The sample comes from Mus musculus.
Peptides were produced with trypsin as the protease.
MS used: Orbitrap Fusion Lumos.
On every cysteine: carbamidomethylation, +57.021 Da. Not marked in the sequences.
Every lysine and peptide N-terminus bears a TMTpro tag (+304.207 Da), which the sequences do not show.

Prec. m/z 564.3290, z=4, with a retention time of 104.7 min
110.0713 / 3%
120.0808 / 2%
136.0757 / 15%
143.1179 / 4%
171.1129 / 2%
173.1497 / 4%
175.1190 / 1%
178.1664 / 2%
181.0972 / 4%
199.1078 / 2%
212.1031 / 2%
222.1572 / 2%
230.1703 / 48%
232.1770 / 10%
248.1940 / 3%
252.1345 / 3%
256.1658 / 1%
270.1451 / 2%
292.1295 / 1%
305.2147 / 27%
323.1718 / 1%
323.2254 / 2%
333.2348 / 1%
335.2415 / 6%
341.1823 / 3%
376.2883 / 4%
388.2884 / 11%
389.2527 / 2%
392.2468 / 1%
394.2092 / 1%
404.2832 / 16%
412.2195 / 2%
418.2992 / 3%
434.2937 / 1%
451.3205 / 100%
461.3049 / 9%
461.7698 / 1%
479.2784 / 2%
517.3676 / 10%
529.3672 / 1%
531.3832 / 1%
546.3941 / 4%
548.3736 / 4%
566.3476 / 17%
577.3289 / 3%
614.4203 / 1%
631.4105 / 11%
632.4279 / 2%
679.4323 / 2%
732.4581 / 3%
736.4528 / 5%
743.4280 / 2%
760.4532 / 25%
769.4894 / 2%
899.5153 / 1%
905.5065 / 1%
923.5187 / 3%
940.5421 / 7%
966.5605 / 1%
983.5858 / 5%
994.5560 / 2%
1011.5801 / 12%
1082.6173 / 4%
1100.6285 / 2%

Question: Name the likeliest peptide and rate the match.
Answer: VINEPTAAALAYGLDK, probability 99%

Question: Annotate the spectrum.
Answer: imm. Y 136.08, internal-GL-CO 143.12, internal-GL 171.11, internal-PT-H2O 181.10, internal-PT 199.11, internal-PTA-H2O 252.13, internal-AAL 256.17, internal-PTA 270.15, internal-AYG 292.13, cleaved tag 305.21, internal-PTAA 341.18, a1 376.29, b1 404.28, internal-PTAAA 412.22, y1-NH3 434.29, y1 451.32, b2 517.37, y2 566.35, b3 631.41, y3 679.43, a4 732.46, y4 736.45, b4-NH3 743.43, b4 760.45, y5 899.52, b6-H2O 940.54, b7-H2O 1011.58, b8-H2O 1082.62, b8 1100.63

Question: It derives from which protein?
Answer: Stress-70 protein, mitochondrial (Hspa9, P38647), residues 219 to 234.